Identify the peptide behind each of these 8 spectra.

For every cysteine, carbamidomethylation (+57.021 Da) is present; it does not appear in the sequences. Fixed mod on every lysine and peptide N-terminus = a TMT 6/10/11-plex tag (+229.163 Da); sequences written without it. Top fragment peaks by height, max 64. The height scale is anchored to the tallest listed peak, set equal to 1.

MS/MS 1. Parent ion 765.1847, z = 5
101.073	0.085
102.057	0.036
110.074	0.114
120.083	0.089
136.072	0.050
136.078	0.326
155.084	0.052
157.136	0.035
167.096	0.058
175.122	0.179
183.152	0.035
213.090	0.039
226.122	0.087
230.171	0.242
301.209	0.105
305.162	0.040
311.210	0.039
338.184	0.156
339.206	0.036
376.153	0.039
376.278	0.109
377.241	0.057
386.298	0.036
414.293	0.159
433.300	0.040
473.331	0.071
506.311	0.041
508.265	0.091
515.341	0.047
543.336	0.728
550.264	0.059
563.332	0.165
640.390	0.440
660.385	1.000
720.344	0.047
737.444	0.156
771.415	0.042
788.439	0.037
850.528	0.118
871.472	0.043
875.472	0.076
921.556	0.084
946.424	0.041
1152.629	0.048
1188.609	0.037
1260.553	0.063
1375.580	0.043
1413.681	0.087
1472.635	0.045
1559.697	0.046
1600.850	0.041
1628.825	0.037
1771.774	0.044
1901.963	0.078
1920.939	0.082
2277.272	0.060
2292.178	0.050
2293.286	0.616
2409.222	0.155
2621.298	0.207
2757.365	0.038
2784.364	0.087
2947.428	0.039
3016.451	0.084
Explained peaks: 110.074 imm. H | 120.083 imm. F | 136.078 imm. Y | 175.122 y(1) | 230.171 whole tag | 301.209 b(1) | 305.162 y(2)-NH3 | 339.206 internal-PGAL | 376.153 internal-PDY | 386.298 a(2) | 414.293 b(2) | 506.311 y(4) | 508.265 internal-DHRV | 515.341 a(3) | 543.336 b(3) | 563.332 y(5) | 640.390 b(4) | 660.385 y(6) | 737.444 b(5) | 771.415 y(7)-NH3 | 788.439 y(7) | 850.528 b(6) | 875.472 y(8) | 921.556 b(7) | 1413.681 y(12) | 1600.850 b(14) | 1901.963 b(16) | 1920.939 y(16) | 2409.222 b(20) | 2621.298 b(22) | 2784.364 b(23) | 2947.428 b(24) | 3016.451 b(25)-H2O
Likeliest peptide: AIEPPLALDGAADHWDHRVDPDYYSQPGALFR
P(correct): 99%
Chemical formula: C171[13C]4H254N45[15N]O51
Error: +1.8 ppm
Share of listed intensity explained: 70%
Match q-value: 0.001
Measured neutral mass: 3820.887 Da

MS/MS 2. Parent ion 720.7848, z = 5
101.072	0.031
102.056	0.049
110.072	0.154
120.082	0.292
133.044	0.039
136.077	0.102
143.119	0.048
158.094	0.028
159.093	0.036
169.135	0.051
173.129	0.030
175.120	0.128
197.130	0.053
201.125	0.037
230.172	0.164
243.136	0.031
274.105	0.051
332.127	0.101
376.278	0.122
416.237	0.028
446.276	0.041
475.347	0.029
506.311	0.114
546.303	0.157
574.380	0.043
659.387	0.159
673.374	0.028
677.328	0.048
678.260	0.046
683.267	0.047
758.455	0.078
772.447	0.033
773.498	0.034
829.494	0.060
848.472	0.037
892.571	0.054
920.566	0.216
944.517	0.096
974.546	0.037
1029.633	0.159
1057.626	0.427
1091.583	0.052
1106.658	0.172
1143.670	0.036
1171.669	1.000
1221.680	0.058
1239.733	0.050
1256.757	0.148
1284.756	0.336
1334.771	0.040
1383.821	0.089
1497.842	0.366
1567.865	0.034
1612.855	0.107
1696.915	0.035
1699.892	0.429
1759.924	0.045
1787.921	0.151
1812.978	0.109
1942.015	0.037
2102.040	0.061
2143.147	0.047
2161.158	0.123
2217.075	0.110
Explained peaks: 101.072 imm. Q | 102.056 imm. E | 110.072 imm. H | 120.082 imm. F | 133.044 imm. C(cam) | 136.077 imm. Y | 158.094 y(1)-NH3 | 173.129 internal-IS-CO | 175.120 y(1) | 201.125 internal-IS | 230.172 whole tag | 243.136 internal-EI | 416.237 b(2) | 506.311 y(4) | 773.498 b(3) | 892.571 a(4) | 920.566 b(4) | 1029.633 a(5) | 1057.626 b(5) | 1106.658 y(7) | 1143.670 a(6) | 1171.669 b(6) | 1221.680 y(8) | 1256.757 a(7) | 1284.756 b(7) | 1334.771 y(9) | 1383.821 b(8) | 1497.842 y(10) | 1612.855 y(11) | 1699.892 y(12) | 1759.924 a(11) | 1787.921 b(11) | 1812.978 y(13) | 1942.015 y(14) | 2102.040 y(15) | 2217.075 y(16)
Likeliest peptide: ADKFHNLVDCEISDYLDKQDFLAR
P(correct): 99%
Chemical formula: C152[13C]12H254N37[15N]3O48S
Error: +4.9 ppm
Share of listed intensity explained: 76%
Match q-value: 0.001
Measured neutral mass: 3598.888 Da

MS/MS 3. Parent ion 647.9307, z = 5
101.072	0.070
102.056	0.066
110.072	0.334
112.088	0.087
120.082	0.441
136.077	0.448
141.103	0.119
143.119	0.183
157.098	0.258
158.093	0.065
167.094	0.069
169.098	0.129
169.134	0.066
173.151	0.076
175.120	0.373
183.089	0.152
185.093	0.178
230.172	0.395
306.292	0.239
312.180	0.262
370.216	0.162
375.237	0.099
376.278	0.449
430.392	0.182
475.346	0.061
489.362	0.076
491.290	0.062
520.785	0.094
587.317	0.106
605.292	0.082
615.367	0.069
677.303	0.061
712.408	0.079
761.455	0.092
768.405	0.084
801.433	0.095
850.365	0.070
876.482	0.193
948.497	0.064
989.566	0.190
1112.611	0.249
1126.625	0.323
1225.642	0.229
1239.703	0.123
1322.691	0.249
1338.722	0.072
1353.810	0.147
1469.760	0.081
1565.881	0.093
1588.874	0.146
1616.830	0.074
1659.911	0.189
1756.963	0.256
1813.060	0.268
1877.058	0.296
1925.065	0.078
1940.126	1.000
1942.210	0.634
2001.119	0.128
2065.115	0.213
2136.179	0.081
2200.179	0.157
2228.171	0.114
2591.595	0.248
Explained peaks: 101.072 imm. Q | 102.056 imm. E | 110.072 imm. H | 112.088 imm. R-NH3 | 136.077 imm. Y | 158.093 y(1)-NH3 | 175.120 y(1) | 230.172 whole tag | 312.180 y(2) | 520.785 b(7)^2+ | 677.303 y(5) | 1225.642 b(9) | 1338.722 b(10) | 2001.119 b(16)-CH4SO | 2065.115 b(16) | 2200.179 a(17) | 2228.171 b(17)
Likeliest peptide: DRPVVEDGQIVIRPM[Oxidation]NYLAM[Oxidation]SYDHR
P(correct): 90%
Chemical formula: C137[13C]4H224N39[15N]O43S2
Error: +1.7 ppm
Share of listed intensity explained: 27%
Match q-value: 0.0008
Measured neutral mass: 3234.617 Da

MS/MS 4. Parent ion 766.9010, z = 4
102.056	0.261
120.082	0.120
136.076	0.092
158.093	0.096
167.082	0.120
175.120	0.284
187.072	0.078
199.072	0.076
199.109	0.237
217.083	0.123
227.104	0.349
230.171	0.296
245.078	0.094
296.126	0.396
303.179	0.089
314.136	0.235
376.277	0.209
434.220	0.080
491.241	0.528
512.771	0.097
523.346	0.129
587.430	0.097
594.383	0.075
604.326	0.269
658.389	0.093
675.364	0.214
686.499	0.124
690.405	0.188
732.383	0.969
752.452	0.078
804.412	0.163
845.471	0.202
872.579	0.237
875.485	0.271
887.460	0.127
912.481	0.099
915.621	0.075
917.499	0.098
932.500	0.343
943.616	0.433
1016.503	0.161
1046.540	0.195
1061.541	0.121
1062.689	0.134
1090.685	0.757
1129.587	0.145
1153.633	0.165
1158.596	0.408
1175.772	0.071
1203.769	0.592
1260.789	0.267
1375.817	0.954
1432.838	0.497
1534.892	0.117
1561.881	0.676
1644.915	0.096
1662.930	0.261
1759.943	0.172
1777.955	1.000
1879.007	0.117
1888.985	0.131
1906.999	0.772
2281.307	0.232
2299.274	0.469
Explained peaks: 102.056 imm. E | 120.082 imm. F | 158.093 y(1)-NH3 | 175.120 y(1) | 187.072 internal-GE | 199.072 internal-TD-H2O | 199.109 internal-EP-CO | 217.083 internal-TD | 227.104 internal-EP | 230.171 whole tag | 245.078 internal-DE | 296.126 internal-PES-H2O | 303.179 y(3) | 314.136 internal-PES | 434.220 y(4) | 491.241 y(5) | 587.430 b(1) | 604.326 y(6) | 675.364 y(7) | 686.499 b(2) | 732.383 y(8) | 845.471 y(9) | 872.579 b(3) | 915.621 a(4) | 932.500 y(10) | 943.616 b(4) | 1061.541 y(11) | 1062.689 a(5) | 1090.685 b(5) | 1158.596 y(12) | 1175.772 a(6) | 1203.769 b(6) | 1260.789 b(7) | 1375.817 b(8) | 1432.838 b(9) | 1561.881 b(10) | 1644.915 b(11)-H2O | 1662.930 b(11) | 1759.943 b(12)-H2O | 1777.955 b(12) | 1879.007 a(13) | 1888.985 b(13)-H2O | 1906.999 b(13)
Likeliest peptide: KVWAFLGDGETDEPESLGAIGMAGR
P(correct): 99%
Chemical formula: C130[13C]8H216N32[15N]2O42S
Error: +0.3 ppm
Share of listed intensity explained: 80%
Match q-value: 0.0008
Measured neutral mass: 3063.575 Da

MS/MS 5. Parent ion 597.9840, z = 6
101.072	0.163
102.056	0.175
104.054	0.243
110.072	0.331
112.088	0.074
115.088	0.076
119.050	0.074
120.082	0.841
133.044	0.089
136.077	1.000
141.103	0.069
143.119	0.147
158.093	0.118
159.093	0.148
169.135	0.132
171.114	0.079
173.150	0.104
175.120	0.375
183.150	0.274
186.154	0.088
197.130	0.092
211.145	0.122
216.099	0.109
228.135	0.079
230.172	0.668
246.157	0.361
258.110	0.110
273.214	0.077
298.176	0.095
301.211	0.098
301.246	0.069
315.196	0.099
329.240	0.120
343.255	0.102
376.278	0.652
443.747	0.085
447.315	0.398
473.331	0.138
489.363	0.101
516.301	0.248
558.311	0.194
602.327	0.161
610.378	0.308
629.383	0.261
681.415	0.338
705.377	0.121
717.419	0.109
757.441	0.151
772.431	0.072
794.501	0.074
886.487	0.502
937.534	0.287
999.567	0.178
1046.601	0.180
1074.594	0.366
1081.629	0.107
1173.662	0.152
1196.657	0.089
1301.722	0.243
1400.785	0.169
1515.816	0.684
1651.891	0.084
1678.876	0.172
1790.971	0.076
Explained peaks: 101.072 imm. Q | 104.054 imm. M | 110.072 imm. H | 112.088 imm. R-NH3 | 136.077 imm. Y | 158.093 y(1)-NH3 | 175.120 y(1) | 228.135 internal-AVG | 230.172 whole tag | 246.157 y(2) | 258.110 internal-ADA | 273.214 a(1) | 298.176 internal-PIS | 301.211 b(1) | 602.327 y(6) | 772.431 y(8) | 937.534 b(7) | 1046.601 a(8) | 1074.594 b(8) | 1173.662 b(9) | 1301.722 b(10) | 1400.785 b(11) | 1515.816 b(12) | 1678.876 b(13)
Likeliest peptide: AHTGLLDHVQVDYYGSMVPISQVAAVGLADAR
P(correct): 90%
Chemical formula: C156[13C]4H253N42[15N]O48S
Error: +2.8 ppm
Share of listed intensity explained: 46%
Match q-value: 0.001
Measured neutral mass: 3581.860 Da

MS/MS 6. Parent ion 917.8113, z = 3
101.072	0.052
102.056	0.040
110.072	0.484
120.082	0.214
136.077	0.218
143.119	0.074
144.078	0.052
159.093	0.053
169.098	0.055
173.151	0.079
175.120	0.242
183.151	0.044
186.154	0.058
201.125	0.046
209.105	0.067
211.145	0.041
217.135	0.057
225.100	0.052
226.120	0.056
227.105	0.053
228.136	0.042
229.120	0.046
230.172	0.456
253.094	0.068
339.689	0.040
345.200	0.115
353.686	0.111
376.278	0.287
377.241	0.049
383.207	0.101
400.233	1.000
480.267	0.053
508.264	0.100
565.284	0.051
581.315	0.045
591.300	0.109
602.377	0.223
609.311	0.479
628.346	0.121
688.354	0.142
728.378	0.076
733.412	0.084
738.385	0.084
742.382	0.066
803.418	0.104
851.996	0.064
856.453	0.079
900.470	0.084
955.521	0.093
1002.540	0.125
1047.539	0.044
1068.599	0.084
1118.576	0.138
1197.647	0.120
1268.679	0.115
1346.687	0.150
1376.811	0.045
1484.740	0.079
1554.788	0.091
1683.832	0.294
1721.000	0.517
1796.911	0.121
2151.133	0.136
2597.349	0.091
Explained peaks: 101.072 imm. Q | 102.056 imm. E | 110.072 imm. H | 120.082 imm. F | 136.077 imm. Y | 175.120 y(1) | 201.125 internal-ID-CO | 209.105 internal-HA | 225.100 internal-DH-CO | 226.120 internal-PQ | 229.120 internal-ID | 230.172 whole tag | 253.094 internal-DH | 345.200 b(1) | 383.207 y(3)-NH3 | 400.233 y(3) | 480.267 a(2) | 508.264 b(2) | 581.315 a(3) | 591.300 b(3)-H2O | 609.311 b(3) | 628.346 y(5) | 688.354 b(4)-H2O | 742.382 b(11)^2+ | 803.418 b(5) | 856.453 y(7) | 900.470 b(6) | 955.521 y(8) | 1047.539 b(7) | 1068.599 y(9) | 1118.576 b(8) | 1197.647 y(10) | 1268.679 y(11) | 1346.687 b(10) | 1554.788 b(12) | 1683.832 b(13) | 1796.911 b(14)
Likeliest peptide: DYTPPPFAIDHAELVLDLDPQR
P(correct): 99%
Chemical formula: C123[13C]4H192N29[15N]O38
Error: +0.1 ppm
Share of listed intensity explained: 69%
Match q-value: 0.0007
Measured neutral mass: 2750.412 Da

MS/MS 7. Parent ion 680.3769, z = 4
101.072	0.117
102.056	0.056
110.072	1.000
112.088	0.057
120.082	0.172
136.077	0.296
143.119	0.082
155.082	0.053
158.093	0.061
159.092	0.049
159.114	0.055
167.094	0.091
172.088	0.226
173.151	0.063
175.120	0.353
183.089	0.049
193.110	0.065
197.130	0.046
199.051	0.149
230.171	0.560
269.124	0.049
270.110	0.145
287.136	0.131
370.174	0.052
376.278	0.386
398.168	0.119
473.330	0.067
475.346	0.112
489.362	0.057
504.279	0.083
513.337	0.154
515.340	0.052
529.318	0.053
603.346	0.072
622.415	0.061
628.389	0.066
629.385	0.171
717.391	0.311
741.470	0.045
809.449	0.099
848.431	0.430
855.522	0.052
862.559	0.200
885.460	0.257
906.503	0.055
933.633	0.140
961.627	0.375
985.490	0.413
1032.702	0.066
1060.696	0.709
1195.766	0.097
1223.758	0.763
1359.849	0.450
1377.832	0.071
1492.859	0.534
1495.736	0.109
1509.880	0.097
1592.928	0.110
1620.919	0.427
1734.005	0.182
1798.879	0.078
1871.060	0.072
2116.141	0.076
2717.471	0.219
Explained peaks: 101.072 imm. Q | 102.056 imm. E | 110.072 imm. H | 112.088 imm. R-NH3 | 120.082 imm. F | 136.077 imm. Y | 155.082 internal-PG | 158.093 y(1)-NH3 | 175.120 y(1) | 230.171 whole tag | 270.110 internal-PGD | 287.136 y(2)-NH3 | 398.168 internal-PGDQ | 504.279 y(4) | 603.346 y(5) | 717.391 y(6) | 848.431 y(7) | 862.559 b(3) | 933.633 a(4) | 961.627 b(4) | 985.490 y(8) | 1032.702 a(5) | 1060.696 b(5) | 1195.766 a(6) | 1223.758 b(6) | 1377.832 b(8) | 1492.859 b(9) | 1495.736 y(13) | 1592.928 a(10) | 1620.919 b(10) | 1734.005 b(11) | 1871.060 b(12) | 2116.141 b(14)
Likeliest peptide: FKQVVYPGDQLHMNVTVER
P(correct): 99%
Chemical formula: C117[13C]8H198N30[15N]2O33S
Error: +2.1 ppm
Share of listed intensity explained: 70%
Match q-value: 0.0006
Measured neutral mass: 2717.478 Da

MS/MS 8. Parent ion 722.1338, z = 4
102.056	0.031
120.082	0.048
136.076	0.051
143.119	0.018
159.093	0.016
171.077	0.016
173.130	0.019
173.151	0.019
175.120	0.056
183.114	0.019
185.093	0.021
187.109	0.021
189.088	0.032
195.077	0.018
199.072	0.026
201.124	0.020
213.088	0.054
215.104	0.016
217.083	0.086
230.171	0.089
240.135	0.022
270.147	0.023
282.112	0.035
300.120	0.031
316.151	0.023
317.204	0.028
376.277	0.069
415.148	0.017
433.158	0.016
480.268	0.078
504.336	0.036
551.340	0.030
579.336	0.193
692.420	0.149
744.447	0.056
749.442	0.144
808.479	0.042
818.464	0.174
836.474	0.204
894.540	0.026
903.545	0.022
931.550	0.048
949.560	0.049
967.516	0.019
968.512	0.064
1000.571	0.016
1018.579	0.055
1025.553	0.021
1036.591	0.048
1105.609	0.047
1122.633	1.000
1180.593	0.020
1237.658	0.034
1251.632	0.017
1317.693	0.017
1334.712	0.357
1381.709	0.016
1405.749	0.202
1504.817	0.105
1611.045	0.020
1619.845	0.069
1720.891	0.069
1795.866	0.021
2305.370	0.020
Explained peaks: 102.056 imm. E | 120.082 imm. F | 136.076 imm. Y | 173.130 internal-SL-CO | 175.120 y(1) | 183.114 internal-SL-H2O | 185.093 internal-PD-CO | 187.109 internal-DV-CO | 189.088 internal-SE-CO | 199.072 internal-SE-H2O | 201.124 internal-SL | 213.088 internal-PD | 215.104 internal-DV | 217.083 internal-SE | 230.171 whole tag | 316.151 internal-TDV | 317.204 b(1) | 433.158 internal-SETD | 480.268 b(2) | 551.340 a(3) | 579.336 b(3) | 692.420 b(4) | 749.442 b(5) | 808.479 a(6) | 818.464 b(6)-H2O | 836.474 b(6) | 894.540 y(5) | 931.550 b(7)-H2O | 949.560 b(7) | 1018.579 b(8)-H2O | 1036.591 b(8) | 1105.609 y(7)-NH3 | 1122.633 y(7) | 1237.658 y(8) | 1317.693 y(9)-NH3 | 1334.712 y(9) | 1381.709 b(11) | 1405.749 y(10) | 1504.817 y(11) | 1619.845 y(12) | 1720.891 y(13)
Likeliest peptide: SYVLGSLSETDVAPDPMSQFKR
P(correct): 99%
Chemical formula: C122[13C]8H207N29[15N]2O40S
Error: +0.5 ppm
Share of listed intensity explained: 86%
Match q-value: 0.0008
Measured neutral mass: 2884.506 Da

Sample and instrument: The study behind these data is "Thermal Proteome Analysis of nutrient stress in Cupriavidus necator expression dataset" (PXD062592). Taxon: Cupriavidus necator H16. Enzyme used for proteolysis: trypsin. Data were collected on Q Exactive. The software merged each recognised isotope cluster into one peak at charge 1.